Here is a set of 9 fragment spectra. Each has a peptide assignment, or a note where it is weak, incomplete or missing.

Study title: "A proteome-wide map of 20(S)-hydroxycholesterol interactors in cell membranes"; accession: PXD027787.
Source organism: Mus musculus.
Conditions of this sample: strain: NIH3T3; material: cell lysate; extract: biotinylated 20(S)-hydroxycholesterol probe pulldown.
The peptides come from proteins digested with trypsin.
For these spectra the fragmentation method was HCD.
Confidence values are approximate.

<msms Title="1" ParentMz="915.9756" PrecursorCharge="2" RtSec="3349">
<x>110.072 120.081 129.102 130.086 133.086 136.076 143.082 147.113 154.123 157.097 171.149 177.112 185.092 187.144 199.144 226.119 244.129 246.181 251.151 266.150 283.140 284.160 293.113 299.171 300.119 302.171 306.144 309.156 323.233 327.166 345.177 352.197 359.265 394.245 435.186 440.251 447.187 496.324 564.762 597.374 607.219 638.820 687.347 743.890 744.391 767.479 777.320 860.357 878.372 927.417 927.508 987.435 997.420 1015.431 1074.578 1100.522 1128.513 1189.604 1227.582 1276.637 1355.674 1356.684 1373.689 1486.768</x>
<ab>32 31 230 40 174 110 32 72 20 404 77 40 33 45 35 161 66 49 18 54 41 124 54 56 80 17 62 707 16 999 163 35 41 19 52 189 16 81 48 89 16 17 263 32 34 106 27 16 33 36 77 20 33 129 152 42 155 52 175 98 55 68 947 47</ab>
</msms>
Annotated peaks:
ion	m/z
immonium H	110.07
immonium F	120.08
a1	129.10
y1-17	130.09
y1	147.11
b1	157.10
int(PS)	185.09
b2-18	226.12
b2	244.13
y2	246.18
int(HL)	251.15
int(STL-18)	284.16
int(PSD)	300.12
int(STL)	302.17
b3-18	327.17
b3	345.18
int(LTH)	352.20
y3	359.27
b4-18	440.25
int(PSDF)	447.19
y4	496.32
y5	597.37
int(PSDFC[Carbamidomethyl])	607.22
y11^2	638.82
y12^2	687.35
y13^2	743.89
y13^2+i	744.39
y7	767.48
y8	927.51
y9	1074.58
y10	1189.60
y11	1276.64
y12-18	1355.67
y12-18+i	1356.68
y12	1373.69
y13	1486.77
Candidate: [Carbamyl]-LSTLPSDFC[Carbamidomethyl]GLTHLVK, probability 90%
Theoretical neutral mass: 1829.9346 Da; Bonds covered: 14 of 15; Observed mass: 1829.937 Da

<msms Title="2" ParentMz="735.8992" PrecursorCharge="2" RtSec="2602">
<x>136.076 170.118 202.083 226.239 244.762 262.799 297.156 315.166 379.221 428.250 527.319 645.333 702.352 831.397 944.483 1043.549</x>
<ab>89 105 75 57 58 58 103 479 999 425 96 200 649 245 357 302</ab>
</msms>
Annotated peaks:
ion	m/z
b2	202.08
b3-18	297.16
b3	315.17
b4	428.25
b5	527.32
y6	645.33
y7	702.35
y8	831.40
y9	944.48
y10	1043.55
Candidate: [Carbamyl]-GTLLVLEGPGTSQR, probability 90%
Theoretical neutral mass: 1469.7838 Da; Bonds covered: 7 of 13; Observed mass: 1469.784 Da

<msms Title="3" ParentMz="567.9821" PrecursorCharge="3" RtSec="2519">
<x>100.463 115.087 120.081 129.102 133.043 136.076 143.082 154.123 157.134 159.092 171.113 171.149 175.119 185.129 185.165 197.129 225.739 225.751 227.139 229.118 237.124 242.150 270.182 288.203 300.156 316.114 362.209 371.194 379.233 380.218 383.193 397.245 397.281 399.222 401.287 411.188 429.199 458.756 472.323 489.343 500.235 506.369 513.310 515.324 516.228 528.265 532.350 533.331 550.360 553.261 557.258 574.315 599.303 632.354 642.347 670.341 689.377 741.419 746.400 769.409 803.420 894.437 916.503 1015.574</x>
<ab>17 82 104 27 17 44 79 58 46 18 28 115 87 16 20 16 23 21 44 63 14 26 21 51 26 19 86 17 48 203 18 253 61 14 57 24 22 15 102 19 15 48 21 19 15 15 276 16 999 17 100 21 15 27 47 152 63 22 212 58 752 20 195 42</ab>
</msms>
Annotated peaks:
ion	m/z
a1	115.09
b1	143.08
y1	175.12
b2	242.15
y2	288.20
y6-18^2	362.21
b3	371.19
y4	513.31
y10^2	574.32
y6	741.42
Candidate: [Carbamyl]-VVEIAPATHLDPQLR, probability 40%; or something unlisted, probability 60%
Observed mass: 1700.924 Da

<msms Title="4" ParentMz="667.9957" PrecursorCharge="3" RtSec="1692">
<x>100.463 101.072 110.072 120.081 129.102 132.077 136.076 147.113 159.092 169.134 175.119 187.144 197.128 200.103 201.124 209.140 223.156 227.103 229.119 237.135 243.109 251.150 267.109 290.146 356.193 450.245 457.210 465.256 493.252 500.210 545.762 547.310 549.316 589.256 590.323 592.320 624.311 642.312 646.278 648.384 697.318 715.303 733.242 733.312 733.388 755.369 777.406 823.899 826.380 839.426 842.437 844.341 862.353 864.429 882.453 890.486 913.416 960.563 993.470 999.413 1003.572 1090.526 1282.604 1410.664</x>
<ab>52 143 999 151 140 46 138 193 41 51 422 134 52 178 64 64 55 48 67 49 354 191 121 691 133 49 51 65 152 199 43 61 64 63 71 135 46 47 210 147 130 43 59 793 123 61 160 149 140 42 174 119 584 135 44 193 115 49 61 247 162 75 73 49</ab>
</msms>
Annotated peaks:
ion	m/z
immonium Q	101.07
immonium H	110.07
y1	175.12
int(HV-28)	209.14
int(LH-28)	223.16
int(HV)	237.14
b2	243.11
int(LH)	251.15
int(HE)	267.11
y2	290.15
b3	356.19
a4	465.26
b4	493.25
y9^2	500.21
y5	589.26
b5	592.32
y6	646.28
y13-17^2	697.32
y7-18	715.30
y7	733.31
y14^2	755.37
b7	777.41
y15^2	823.90
y8-18	844.34
y8	862.35
b8	890.49
y9	999.41
b9	1003.57
y12	1282.60
y13	1410.66
Candidate: [Carbamyl]-AQLHVQGLLHESGPSDDR, probability 85%; or something unlisted, probability 15%
Theoretical neutral mass: 2000.9664 Da; Bonds covered: 14 of 17; Observed mass: 2000.965 Da

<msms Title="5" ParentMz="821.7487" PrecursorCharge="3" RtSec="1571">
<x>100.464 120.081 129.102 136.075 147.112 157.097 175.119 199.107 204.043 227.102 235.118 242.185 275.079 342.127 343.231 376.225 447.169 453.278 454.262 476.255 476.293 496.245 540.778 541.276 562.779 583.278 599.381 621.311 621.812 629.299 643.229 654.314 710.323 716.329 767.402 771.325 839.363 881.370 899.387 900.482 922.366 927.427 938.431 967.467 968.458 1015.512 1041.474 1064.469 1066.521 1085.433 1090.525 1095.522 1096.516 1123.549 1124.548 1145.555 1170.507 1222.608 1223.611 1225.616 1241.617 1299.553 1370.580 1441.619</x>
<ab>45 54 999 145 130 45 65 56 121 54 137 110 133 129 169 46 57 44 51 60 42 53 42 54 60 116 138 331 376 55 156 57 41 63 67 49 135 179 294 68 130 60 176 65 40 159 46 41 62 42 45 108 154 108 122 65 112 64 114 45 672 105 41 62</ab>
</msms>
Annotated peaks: nothing assigned
Candidate: no reliable match
Observed mass: 2462.224 Da

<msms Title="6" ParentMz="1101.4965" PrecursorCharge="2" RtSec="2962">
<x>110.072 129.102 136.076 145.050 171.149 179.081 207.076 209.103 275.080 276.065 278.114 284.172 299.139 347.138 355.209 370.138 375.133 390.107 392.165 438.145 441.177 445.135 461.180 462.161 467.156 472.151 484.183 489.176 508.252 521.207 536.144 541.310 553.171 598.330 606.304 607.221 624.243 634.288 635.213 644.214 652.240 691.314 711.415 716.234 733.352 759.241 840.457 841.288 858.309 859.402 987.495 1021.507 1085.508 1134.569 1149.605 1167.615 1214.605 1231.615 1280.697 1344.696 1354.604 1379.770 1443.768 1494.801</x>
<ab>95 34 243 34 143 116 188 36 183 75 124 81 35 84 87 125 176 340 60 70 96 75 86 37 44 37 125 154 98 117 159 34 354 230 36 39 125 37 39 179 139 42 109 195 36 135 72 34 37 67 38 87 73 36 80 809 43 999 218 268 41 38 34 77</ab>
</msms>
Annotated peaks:
ion	m/z
immonium H	110.07
y1-18	129.10
immonium Y	136.08
a1	179.08
b1	207.08
int(AH)	209.10
int(NC[Carbamidomethyl])	275.08
int(C[Carbamidomethyl]D)	276.07
int(YN)	278.11
y2	284.17
y3	355.21
b2	370.14
int(C[Carbamidomethyl]DV)	375.13
int(NC[Carbamidomethyl]D)	390.11
int(PFM[Oxidation])	392.17
int(YNC[Carbamidomethyl])	438.15
b3-17	467.16
b3	484.18
int(NC[Carbamidomethyl]DV)	489.18
int(PFM[Oxidation]E)	521.21
y5	541.31
int(YNC[Carbamidomethyl]D)	553.17
y6	598.33
int(PFM[Oxidation]EI)	634.29
b4	644.21
int(PFM[Oxidation]EIG)	691.31
y7	711.42
b5	759.24
y8	840.46
b6-17	841.29
b6	858.31
y9	987.50
y10	1134.57
y11-64	1167.62
y11	1231.62
y12-64	1280.70
y12	1344.70
y13-64	1379.77
y13	1443.77
y14-64	1494.80
Candidate: [Carbamyl]-YYNC[Carbamidomethyl]DVLPFM[Oxidation]EIGSVAHK, probability 90%
Theoretical neutral mass: 2200.9922 Da; Bonds covered: 15 of 17; Observed mass: 2200.978 Da

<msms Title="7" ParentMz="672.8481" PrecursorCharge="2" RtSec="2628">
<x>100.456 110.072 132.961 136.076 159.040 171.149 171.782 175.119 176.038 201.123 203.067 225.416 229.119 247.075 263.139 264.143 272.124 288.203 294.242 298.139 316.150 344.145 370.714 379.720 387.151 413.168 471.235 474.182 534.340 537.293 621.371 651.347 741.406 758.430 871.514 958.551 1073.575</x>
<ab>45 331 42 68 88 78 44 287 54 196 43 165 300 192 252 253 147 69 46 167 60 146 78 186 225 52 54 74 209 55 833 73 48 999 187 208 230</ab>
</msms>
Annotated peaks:
ion	m/z
immonium H	110.07
b1	159.04
y1	175.12
int(SL)	201.12
int(DS)	203.07
int(LD)	229.12
b2	272.12
y2	288.20
int(LDS-18)	298.14
int(LDS)	316.15
y6-18^2	370.71
y6^2	379.72
b3	387.15
int(HSFV)	471.24
b4	474.18
y4	534.34
y9^2	537.29
y5	621.37
y6-17	741.41
y6	758.43
y7	871.51
y8	958.55
y9	1073.58
Candidate: [Carbamyl]-DLDSLHSFVLR, probability 90%
Theoretical neutral mass: 1343.6834 Da; Bonds covered: 9 of 10; Observed mass: 1343.682 Da

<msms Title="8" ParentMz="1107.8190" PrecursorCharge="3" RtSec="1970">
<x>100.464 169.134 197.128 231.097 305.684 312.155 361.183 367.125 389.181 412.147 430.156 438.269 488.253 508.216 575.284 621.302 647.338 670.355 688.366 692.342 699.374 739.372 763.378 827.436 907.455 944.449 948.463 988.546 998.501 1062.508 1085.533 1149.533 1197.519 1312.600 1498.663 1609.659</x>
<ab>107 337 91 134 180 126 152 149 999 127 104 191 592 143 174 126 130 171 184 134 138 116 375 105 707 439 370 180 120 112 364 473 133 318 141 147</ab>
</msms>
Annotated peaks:
ion	m/z
a2	231.10
int(PVD)	312.16
y3	361.18
b4-18	412.15
b4	430.16
y4	508.22
y5	621.30
y6	692.34
y7	763.38
y8-64	827.44
y9	948.46
y10-64	998.50
y10	1062.51
y11-64	1085.53
y11	1149.53
y12	1312.60
y14	1498.66
b16-17	1609.66
Candidate: EEGNPVASMGHSEAETPVDAYSNGQAALM[Oxidation]GER isolated at M+1, probability 90%
Theoretical neutral mass: 3319.4357 Da; Bonds covered: 11 of 31; Observed mass: 3320.435 Da (M+1 peak)

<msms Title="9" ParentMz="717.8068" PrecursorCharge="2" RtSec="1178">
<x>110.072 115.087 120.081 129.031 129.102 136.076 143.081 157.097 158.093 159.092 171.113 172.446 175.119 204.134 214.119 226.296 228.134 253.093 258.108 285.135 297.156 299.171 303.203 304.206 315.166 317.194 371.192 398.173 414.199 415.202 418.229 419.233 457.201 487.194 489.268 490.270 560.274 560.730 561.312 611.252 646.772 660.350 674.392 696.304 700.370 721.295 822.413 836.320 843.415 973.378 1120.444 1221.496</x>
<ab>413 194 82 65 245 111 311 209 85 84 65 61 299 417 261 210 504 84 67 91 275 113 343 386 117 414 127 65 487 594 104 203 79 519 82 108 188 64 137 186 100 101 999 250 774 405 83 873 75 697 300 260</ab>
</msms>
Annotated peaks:
ion	m/z
immonium H	110.07
a1	115.09
immonium F	120.08
b1	143.08
y1-17	158.09
y1	175.12
b2	214.12
int(HD)	253.09
int(DAA)	258.11
int(FH)	285.14
b3-18	297.16
b3	315.17
y3	317.19
y8^2	487.19
y9^2	560.73
y10^2	611.25
y11^2	646.77
b6-18	696.30
y6	721.30
y7	836.32
y8	973.38
y9	1120.44
y10	1221.50
Candidate: [Carbamyl]-VATFHDC[Carbamidomethyl]EDAAR, probability 85%; or something unlisted, probability 15%
Theoretical neutral mass: 1433.5994 Da; Bonds covered: 8 of 11; Observed mass: 1433.599 Da